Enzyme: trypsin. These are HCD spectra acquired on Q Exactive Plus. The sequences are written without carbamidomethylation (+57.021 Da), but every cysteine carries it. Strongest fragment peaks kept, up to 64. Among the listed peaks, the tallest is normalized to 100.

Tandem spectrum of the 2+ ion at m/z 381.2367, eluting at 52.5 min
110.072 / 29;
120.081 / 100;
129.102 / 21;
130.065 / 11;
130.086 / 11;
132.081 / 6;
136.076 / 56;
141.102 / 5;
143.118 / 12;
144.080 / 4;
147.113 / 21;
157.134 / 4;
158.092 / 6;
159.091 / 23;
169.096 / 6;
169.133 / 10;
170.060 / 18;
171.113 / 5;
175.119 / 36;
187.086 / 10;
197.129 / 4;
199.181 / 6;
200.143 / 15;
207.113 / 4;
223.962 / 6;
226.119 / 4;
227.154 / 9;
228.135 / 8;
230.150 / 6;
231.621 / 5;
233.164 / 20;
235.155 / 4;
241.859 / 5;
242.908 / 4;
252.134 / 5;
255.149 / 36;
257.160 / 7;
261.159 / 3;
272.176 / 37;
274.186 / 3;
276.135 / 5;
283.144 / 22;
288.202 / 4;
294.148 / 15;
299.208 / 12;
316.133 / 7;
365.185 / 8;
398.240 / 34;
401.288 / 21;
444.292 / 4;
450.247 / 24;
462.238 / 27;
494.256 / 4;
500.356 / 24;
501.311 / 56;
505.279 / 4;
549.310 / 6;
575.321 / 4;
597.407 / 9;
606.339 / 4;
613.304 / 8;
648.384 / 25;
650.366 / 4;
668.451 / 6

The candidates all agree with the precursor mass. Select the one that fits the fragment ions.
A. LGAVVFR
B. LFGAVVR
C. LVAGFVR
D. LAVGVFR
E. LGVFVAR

Chosen: B (LFGAVVR).

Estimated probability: 95%
Matched peaks:
120.08	imm. F
158.09	y(1)-NH3
175.12	y(1)
228.14	int. GAV
233.16	a(2)
257.16	y(2)-NH3
261.16	b(2)
274.19	y(2)
276.14	int. FGA
444.29	y(4)
501.31	y(5)
648.38	y(6)